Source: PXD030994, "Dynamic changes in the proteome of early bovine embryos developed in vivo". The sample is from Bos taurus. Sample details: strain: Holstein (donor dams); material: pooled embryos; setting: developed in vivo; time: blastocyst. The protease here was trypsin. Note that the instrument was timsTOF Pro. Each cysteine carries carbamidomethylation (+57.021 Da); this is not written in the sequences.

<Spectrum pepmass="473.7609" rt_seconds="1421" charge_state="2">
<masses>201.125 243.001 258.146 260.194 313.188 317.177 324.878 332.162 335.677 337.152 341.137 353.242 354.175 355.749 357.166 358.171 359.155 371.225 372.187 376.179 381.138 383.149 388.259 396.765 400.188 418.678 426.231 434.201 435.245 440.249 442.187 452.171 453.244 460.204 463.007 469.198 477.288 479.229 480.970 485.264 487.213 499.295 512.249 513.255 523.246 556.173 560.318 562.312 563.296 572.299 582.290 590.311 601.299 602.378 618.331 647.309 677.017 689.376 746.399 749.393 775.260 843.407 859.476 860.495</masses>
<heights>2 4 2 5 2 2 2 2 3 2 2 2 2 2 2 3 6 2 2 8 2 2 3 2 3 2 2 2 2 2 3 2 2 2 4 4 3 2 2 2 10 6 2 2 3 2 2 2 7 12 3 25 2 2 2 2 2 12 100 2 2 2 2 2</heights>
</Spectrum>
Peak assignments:
260.19	y2
388.26	y3
590.31	y5
689.38	y6
746.40	y7
859.48	y8
201.13	b2
258.15	b3
371.23	y3-NH3
572.30	y5-H2O
359.16	int(GVDS)
Ranked matches: {"SLGVDSQIK": 0.99}
Modified residues: none
Calculated monoisotopic mass: 945.5131 Da
Bond coverage: 6 of 8
Order not shown by the fragments: D5-S6, I8-K9